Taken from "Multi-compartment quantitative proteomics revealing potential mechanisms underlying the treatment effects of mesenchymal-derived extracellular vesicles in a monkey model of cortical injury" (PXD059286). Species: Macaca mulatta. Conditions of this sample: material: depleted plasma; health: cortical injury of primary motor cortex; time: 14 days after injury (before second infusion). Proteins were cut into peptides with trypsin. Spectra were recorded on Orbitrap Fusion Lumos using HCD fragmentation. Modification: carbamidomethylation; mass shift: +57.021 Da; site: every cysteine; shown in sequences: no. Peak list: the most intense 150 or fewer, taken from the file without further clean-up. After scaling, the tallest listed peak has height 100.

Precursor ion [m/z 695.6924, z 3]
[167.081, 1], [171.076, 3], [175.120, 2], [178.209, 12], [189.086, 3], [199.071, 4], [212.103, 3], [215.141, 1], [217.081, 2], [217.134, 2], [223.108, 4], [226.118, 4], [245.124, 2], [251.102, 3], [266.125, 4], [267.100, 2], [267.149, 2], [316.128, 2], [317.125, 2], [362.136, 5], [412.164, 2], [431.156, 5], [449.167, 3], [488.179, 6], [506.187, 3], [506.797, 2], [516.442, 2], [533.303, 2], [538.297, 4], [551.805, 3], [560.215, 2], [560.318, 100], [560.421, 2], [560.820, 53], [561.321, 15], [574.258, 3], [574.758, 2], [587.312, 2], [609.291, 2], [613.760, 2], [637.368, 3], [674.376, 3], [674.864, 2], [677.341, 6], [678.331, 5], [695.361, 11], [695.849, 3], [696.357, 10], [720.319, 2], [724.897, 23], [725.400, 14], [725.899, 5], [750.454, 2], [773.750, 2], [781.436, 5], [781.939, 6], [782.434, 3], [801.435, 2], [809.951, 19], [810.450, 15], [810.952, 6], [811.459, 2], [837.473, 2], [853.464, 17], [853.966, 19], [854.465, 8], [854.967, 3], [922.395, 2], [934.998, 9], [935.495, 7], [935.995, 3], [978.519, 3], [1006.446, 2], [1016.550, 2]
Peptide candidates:
* ESYSGITLDPRGIYGTISR: almost certain
Modifications: none
Calculated mass: 2084.0538 Da
Precursor mass error: +0.7 ppm
Bonds covered: 10 of 18
Measured neutral mass: 2084.055 Da
Residues the ladder does not order: L8-D9, P10-Y14, G15-S18
Assignments: 175.120 -> y1; 533.303 -> y5; 560.318 -> y10^2+; 674.376 -> y12^2+; 724.897 -> y13^2+; 781.436 -> y14^2+; 809.951 -> y15^2+; 853.464 -> y16^2+; 934.998 -> y17^2+; 978.519 -> y18^2+; 217.081 -> b2; 245.124 -> y2-NH3; 551.805 -> y10-NH3^2+; 801.435 -> y15-NH3^2+; 199.071 -> b2-H2O; 362.136 -> b3-H2O; 449.167 -> b4-H2O; 506.187 -> b5-H2O; 720.319 -> b7-H2O; 189.086 -> a2; 215.141 -> internal IT; 223.108 -> internal SY-CO; 251.102 -> internal SY; 560.820 -> y10^2+ M+1; 561.321 -> y10^2+ M+2; 725.400 -> y13^2+ M+1; 725.899 -> y13^2+ M+2; 781.939 -> y14^2+ M+1; 782.434 -> y14^2+ M+2; 810.450 -> y15^2+ M+1; 810.952 -> y15^2+ M+2; 811.459 -> y15^2+ M+3; 853.966 -> y16^2+ M+1; 854.465 -> y16^2+ M+2; 854.967 -> y16^2+ M+3; 935.495 -> y17^2+ M+1; 935.995 -> y17^2+ M+2